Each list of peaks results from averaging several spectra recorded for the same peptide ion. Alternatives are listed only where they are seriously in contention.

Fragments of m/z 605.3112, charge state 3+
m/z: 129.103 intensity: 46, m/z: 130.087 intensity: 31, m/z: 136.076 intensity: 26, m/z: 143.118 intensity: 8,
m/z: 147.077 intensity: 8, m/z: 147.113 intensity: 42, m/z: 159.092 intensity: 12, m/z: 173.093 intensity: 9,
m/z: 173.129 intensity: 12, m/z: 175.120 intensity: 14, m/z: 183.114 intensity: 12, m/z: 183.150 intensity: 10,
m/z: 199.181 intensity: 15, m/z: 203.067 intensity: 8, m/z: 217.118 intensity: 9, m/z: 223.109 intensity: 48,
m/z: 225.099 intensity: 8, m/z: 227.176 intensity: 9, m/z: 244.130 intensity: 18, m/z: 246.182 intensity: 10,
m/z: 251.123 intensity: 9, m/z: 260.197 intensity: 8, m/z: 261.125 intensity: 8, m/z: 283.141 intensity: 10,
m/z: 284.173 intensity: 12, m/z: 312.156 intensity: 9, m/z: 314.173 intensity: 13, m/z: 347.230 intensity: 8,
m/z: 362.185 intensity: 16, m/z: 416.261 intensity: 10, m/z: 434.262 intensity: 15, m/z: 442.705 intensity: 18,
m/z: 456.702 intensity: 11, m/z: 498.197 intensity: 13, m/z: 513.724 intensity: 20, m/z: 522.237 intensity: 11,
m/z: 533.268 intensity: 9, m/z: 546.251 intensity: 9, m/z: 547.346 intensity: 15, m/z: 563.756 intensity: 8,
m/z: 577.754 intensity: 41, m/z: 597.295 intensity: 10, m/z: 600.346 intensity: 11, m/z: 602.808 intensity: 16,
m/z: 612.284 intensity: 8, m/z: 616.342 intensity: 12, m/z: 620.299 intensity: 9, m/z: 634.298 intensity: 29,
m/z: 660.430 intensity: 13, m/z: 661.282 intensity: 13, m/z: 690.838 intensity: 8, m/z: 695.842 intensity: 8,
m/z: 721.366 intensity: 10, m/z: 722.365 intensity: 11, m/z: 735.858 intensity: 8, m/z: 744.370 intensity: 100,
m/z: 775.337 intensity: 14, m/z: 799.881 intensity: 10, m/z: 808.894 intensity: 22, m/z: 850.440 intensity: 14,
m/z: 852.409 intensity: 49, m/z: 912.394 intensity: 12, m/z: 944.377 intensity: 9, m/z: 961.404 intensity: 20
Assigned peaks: y1-H2O+ at 129.103 | y1-NH3+ at 130.087 | y1+ at 147.113 | b2+ at 203.067 | y2+ at 260.197 | y3+ at 347.230 | y4+ at 434.262 | b8++ at 456.702 | b9++ at 513.724 | y5+ at 547.346 | b10++ at 577.754 | b11++ at 634.298 | y6+ at 660.430 | b12++ at 690.838 | b7+ at 775.337 | b8+ at 912.394
Likeliest peptide: SDFPRGDHNQLISSIK
Confidence: almost certain
Monoisotopic mass: 1812.9119 Da
Intensity explained: 31%
Backbone bonds with an ion: 10 of 15
Order taken from the database: S1-D2, F3-D7

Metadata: The sample derives from Escherichia coli. Fragmentation used: HCD.